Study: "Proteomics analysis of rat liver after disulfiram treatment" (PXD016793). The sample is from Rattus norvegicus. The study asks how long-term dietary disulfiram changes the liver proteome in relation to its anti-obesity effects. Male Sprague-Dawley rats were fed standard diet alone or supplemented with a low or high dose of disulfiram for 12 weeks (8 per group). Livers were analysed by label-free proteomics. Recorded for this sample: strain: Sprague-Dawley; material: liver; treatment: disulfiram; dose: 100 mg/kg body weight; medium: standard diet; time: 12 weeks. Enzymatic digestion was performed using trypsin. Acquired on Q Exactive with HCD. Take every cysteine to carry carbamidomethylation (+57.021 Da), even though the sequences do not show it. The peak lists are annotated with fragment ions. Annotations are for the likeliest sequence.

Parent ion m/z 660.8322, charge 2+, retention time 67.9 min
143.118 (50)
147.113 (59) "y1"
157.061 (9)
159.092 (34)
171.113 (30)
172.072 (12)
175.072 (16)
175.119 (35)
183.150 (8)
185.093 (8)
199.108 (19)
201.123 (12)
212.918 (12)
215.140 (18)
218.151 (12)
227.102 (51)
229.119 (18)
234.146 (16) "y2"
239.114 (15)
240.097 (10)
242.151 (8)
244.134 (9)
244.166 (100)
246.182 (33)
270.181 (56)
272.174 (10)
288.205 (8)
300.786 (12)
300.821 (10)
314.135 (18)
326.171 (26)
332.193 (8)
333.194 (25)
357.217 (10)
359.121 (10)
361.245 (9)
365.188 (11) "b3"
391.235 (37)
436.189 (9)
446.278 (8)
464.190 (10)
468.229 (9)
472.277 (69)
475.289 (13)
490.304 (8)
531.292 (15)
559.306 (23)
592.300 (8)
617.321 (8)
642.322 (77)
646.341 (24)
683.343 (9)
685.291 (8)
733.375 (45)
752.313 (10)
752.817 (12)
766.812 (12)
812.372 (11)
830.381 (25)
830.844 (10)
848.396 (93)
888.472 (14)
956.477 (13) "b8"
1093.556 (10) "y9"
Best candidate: LNHSLYEVMSK (90%)
Elemental formula: C58H93N15O18S | Calculated monoisotopic mass: 1319.6544 Da | Bond coverage: 5 of 10 | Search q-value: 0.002 | Observed mass: 1319.650 Da | Residues the ladder does not order: L1-N2, S4-V8